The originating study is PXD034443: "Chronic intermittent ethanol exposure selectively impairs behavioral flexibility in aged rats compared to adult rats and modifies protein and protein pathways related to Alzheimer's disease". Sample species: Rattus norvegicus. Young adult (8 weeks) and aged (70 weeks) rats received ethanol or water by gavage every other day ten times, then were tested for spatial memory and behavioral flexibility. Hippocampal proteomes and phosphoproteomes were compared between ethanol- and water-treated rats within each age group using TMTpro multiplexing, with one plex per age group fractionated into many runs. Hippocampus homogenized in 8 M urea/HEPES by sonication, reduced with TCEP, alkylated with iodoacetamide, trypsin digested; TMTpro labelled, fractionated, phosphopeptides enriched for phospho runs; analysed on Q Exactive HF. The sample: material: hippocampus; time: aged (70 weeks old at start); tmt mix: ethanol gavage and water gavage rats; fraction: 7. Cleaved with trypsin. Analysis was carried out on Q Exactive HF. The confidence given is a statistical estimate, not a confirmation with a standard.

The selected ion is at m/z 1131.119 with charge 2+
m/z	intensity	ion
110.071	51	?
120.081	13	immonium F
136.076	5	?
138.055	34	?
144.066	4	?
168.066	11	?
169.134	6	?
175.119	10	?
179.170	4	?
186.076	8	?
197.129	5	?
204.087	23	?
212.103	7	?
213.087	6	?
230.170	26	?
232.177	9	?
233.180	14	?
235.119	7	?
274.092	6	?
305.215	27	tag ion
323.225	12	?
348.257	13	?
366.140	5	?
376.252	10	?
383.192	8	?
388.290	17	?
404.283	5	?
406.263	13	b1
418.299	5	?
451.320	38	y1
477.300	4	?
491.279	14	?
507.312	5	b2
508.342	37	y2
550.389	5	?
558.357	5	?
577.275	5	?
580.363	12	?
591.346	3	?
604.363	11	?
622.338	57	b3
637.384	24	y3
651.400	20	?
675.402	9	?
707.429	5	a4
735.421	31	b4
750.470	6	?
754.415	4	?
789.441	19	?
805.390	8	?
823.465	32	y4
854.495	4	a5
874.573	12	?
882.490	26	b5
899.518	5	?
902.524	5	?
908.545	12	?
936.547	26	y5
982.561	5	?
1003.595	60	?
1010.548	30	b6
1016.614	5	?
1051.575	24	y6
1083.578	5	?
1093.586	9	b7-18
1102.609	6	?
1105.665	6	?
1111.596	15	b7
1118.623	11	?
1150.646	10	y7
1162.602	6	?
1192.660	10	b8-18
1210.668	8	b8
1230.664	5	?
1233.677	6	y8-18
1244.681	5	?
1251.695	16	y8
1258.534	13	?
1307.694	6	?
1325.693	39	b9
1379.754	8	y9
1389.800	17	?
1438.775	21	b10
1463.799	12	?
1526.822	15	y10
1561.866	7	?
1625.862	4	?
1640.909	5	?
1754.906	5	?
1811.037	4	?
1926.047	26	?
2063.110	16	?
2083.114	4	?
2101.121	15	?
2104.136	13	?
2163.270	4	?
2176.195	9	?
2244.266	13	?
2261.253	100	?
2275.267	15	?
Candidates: {"[TMTpro]-TTDIFQTVDLWEGK[TMTpro]": "secure, 99%"}
Mods: a TMTpro tag on the N-terminus and a TMTpro tag on K14
Intensity explained: 39%
Bonds covered: 13 of 13
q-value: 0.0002
Precursor neutral mass: 2260.223 Da
Residues the ladder does not order: none